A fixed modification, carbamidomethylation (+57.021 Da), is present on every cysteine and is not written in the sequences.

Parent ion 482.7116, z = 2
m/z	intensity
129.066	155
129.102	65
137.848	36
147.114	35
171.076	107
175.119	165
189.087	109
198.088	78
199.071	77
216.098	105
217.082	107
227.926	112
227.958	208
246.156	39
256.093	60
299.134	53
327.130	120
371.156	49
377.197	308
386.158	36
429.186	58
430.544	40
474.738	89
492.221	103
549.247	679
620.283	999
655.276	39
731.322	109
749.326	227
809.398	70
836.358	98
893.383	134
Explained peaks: {"y6": 620.283, "y5": 549.247, "y3": 377.197, "y7": 749.326, "y1": 175.119, "b2": 129.066, "y9": 893.383, "b4-18": 327.130, "y7-18": 731.322, "int SE-28": 189.087, "int SE": 217.082, "b3": 216.098, "y4": 492.221, "y8": 836.358, "b3-18": 198.088, "int SE-18": 199.071, "y2": 246.156}
Potential peptides:
* AGSEAGDMAR (confidence 99%)
Modifications: none
Precursor error: +0.7 ppm
Bonds covered: 9 of 9
Protein match: Adenylate kinase 4, mitochondrial (Ak4, A0AAX6P1G5)
Precursor neutral mass: 963.409 Da

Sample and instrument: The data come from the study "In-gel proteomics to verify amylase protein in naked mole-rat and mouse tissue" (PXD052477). Species in the dataset: Mus musculus and Heterocephalus glaber. Recorded for this sample: extract: in-gel tryptic digest. Cleavage enzyme: trypsin. Fragmentation: HCD; instrument: Orbitrap Exploris 480.